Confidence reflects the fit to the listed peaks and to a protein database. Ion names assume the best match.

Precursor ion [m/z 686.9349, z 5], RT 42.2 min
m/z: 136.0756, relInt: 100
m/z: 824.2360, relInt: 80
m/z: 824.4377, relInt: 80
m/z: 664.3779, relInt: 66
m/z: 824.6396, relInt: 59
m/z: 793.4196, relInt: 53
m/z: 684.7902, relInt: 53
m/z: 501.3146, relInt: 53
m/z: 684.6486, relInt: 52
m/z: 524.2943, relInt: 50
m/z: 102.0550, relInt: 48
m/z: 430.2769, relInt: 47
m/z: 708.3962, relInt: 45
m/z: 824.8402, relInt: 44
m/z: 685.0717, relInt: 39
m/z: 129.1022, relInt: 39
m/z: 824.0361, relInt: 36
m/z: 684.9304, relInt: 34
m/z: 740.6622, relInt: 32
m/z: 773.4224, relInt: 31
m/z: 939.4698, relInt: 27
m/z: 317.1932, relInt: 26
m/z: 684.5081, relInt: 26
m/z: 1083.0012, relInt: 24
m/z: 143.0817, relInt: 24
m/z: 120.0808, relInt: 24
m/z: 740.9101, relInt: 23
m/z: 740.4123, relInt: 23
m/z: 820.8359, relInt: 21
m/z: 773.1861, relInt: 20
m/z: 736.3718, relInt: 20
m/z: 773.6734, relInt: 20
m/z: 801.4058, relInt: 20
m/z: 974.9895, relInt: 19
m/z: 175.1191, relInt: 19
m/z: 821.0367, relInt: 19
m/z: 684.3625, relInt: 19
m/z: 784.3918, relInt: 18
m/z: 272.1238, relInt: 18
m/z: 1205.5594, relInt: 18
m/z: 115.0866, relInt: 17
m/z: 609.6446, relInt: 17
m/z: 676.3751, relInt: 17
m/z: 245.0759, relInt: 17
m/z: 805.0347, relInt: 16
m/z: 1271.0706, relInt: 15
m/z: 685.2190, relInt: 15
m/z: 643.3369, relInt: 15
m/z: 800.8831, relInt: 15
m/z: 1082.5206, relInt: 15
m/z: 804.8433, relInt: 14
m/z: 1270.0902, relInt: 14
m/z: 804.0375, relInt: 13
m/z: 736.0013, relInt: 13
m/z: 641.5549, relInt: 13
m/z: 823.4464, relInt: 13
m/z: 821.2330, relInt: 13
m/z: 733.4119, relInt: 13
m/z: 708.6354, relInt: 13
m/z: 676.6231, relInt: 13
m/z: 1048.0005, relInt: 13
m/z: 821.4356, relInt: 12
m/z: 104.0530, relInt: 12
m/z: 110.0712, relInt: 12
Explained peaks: 175.1191 = y(1) +R; 317.1932 = y(3) +AA; 430.2769 = y(4) +I; 501.3146 = y(5) +A; 664.3779 = y(6) +Y; 793.4196 = y(7) +E; 143.0817 = b(2) +AA; 272.1238 = b(3) +E; 1048.0005 = b(18)++; 1205.5594 = b(21)++ +SID; 804.0375 = b(21)+++; 1270.0902 = b(22)++ +E; 1083.0012 = b(19)-NH3++; 115.0866 = a(2); 102.0550 = immonium E; 110.0712 = immonium H; 120.0808 = immonium F; 136.0756 = immonium Y
Rank 1: AAEVQNNQDNHHHLPLFESIDEVEYAIAAR
Conf.: good
Chemical formula: C149H224N44O50
Calculated mass: 3429.6338 Da
Precursor error: +1.3 ppm
Protein: DNA-directed RNA polymerase subunit beta' (rpoC, B2UQY1)
Species: Akkermansia muciniphila
Residues the ladder does not order: V4-E18, S19-D21

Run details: Organism: Akkermansia muciniphila ATCC BAA-835. Experimental condition: strain: MucT (ATCC BAA-835); material: cells; medium: basal medium; treatment: vehicle control; time: 21 h. Enzymatic digestion was performed using trypsin. Fragmentation: HCD; instrument: Orbitrap Exploris 480.